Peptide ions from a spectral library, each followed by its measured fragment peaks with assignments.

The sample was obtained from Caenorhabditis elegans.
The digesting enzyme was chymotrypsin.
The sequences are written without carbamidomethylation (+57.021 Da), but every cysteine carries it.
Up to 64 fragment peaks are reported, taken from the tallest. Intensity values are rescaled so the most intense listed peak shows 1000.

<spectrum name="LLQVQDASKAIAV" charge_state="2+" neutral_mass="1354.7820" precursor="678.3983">
<moz>120.08 129.10 136.08 143.12 153.10 155.12 157.13 171.11 181.10 182.13 183.11 185.13 189.12 197.13 199.11 199.18 200.14 215.14 225.12 227.18 228.13 242.15 243.13 244.09 247.11 263.14 284.12 287.17 330.15 339.17 343.16 355.23 356.19 358.21 373.12 384.26 454.19 454.30 471.29 473.24 501.34 516.23 525.23 566.37 583.29 584.27 586.32 601.30 682.35 697.36 700.36 714.38 774.44 785.42 793.39 810.41 828.42 885.48 903.50 941.51 1001.57 1036.58 1054.59 1112.61</moz>
<y>222 646 125 159 157 119 153 88 152 80 252 199 417 88 117 1000 254 81 86 440 208 288 88 150 348 112 146 93 183 106 136 751 81 89 105 112 174 120 145 127 137 101 104 104 148 130 161 151 115 85 277 139 93 86 139 93 154 142 86 94 104 106 375 92</y>
<ion>"" "" "" "" "" "" "" "y2-H2O" "" "" "" "" "y2" "" "" "a2" "" "" "" "b2" "" "" "" "" "" "" "" "internal ASK" "" "" "internal VQD" "b3" "internal QVQ" "internal ASKA" "" "internal KAIA" "" "b4" "" "" "y5" "" "" "" "" "" "" "" "" "" "" "" "y8" "" "" "" "" "y9-NH3" "" "" "y10" "b10-H2O" "b10" ""</ion>
</spectrum>
Certainty: firm, 99%

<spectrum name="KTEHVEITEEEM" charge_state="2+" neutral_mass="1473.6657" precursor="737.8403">
<moz>129.10 133.03 136.08 143.12 150.06 167.08 171.11 182.08 195.08 197.13 203.10 213.09 215.09 215.14 231.10 237.14 241.08 243.08 243.13 256.17 259.09 261.09 267.11 279.10 313.11 326.17 342.13 352.12 360.14 366.18 368.16 370.13 388.14 390.13 396.15 405.23 419.23 467.23 469.75 495.22 496.25 525.27 567.33 595.32 596.27 598.80 696.37 706.35 709.35 724.36 807.40 809.45 819.44 837.45 920.49 938.49 954.45 1039.55 1049.53 1067.54 1168.58 1178.57 1196.58 1325.62</moz>
<y>234 138 104 124 731 192 185 84 110 87 181 422 90 99 527 107 427 97 86 158 432 1000 134 108 108 127 96 122 210 245 181 98 91 102 87 110 110 104 123 147 331 128 257 511 149 96 195 196 190 982 159 271 105 611 442 271 112 100 176 640 105 98 386 135</y>
<ion>"" "" "" "" "y1" "" "" "" "" "internal IT-H2O" "internal TE-CO" "internal TE-H2O" "" "internal IT" "internal TE" "internal HV" "internal EE-H2O" "" "internal EI" "" "internal EE" "y2-H2O" "internal EH" "y2" "" "" "internal TEE-H2O" "" "internal TEE" "internal EHV" "internal TEH" "internal EEE-H2O" "internal EEE" "y3-H2O" "" "" "b7(2+)" "internal TEHV" "b8(2+)" "internal EHVE" "b4" "b9-H2O(2+)" "a5" "b5" "" "b10(2+)" "a6" "b6-H2O" "" "b6" "" "a7" "b7-H2O" "b7" "b8-H2O" "b8" "" "a9" "b9-H2O" "b9" "a10" "b10-H2O" "b10" "b11"</ion>
</spectrum>
Certainty: firm, 99%

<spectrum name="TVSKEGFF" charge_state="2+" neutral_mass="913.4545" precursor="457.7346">
<moz>101.07 110.07 120.08 128.11 129.10 136.08 155.12 166.09 171.11 173.13 177.10 186.12 187.07 195.11 198.12 201.12 205.10 216.13 231.15 240.13 268.13 279.13 286.14 288.13 301.15 302.08 306.15 313.15 316.13 318.18 319.11 327.17 334.14 342.18 343.16 345.18 402.20 417.21 431.20 447.22 462.24 472.22 490.23 496.25 499.22 521.27 531.26 549.27 567.28 627.31 696.34 714.35 810.41</moz>
<y>56 13 165 45 142 17 20 124 12 1000 15 14 33 15 21 80 16 117 13 20 11 18 26 20 18 36 11 45 14 16 43 57 52 21 29 91 44 12 11 13 32 16 45 10 16 76 23 94 13 38 17 172 14</y>
<ion>"" "" "imm. F" "" "" "" "" "y1" "" "a2" "internal GF-CO" "" "internal EG" "" "internal SK-H2O" "b2" "internal GF" "internal SK" "" "" "" "" "" "" "" "" "" "y2" "internal EGF-H2O" "" "" "internal SKE-H2O" "internal EGF" "" "" "internal SKE" "internal SKEG" "" "" "" "internal KEGF" "" "" "" "y4" "" "" "" "" "y5" "y6-H2O" "y6" ""</ion>
</spectrum>
Certainty: firm, 99%